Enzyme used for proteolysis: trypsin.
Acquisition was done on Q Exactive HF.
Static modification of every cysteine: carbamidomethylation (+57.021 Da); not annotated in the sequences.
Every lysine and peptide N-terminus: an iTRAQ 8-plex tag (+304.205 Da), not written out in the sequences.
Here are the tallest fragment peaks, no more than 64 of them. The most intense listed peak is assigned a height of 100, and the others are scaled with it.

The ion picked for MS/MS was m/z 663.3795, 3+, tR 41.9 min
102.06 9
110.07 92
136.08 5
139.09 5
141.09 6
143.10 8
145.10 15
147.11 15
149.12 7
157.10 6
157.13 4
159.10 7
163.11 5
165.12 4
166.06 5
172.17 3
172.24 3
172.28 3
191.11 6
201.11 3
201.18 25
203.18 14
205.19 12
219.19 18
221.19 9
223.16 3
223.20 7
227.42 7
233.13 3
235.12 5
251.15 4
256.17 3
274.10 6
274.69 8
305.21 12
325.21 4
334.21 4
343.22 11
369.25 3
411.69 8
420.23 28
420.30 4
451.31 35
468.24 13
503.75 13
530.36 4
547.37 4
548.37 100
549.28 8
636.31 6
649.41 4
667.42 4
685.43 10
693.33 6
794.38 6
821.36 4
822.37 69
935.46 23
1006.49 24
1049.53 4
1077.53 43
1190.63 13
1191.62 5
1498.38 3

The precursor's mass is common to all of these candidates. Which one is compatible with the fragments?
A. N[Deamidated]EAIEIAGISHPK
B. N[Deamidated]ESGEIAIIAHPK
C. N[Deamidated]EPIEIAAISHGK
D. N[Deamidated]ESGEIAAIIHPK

D. Per candidate, the matched b and y ions number 7 for A, 12 for B, 3 for C and 14 for D.

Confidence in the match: confident
Fragment assignments: 102.06 -> imm. E | 110.07 -> imm. H | 235.12 -> int(HP) | 251.15 -> int(IH) | 256.17 -> int(IAA) | 274.10 -> int(ESG) | 274.69 -> y2²⁺ | 305.21 -> whole tag | 343.22 -> y3²⁺ | 420.23 -> b1 | 451.31 -> y1 | 530.36 -> y2-H2O | 548.37 -> y2 | 549.28 -> b2 | 636.31 -> b3 | 667.42 -> y3-H2O | 685.43 -> y3 | 693.33 -> b4 | 794.38 -> a5 | 822.37 -> b5 | 935.46 -> b6 | 1006.49 -> b7 | 1077.53 -> b8 | 1190.63 -> b9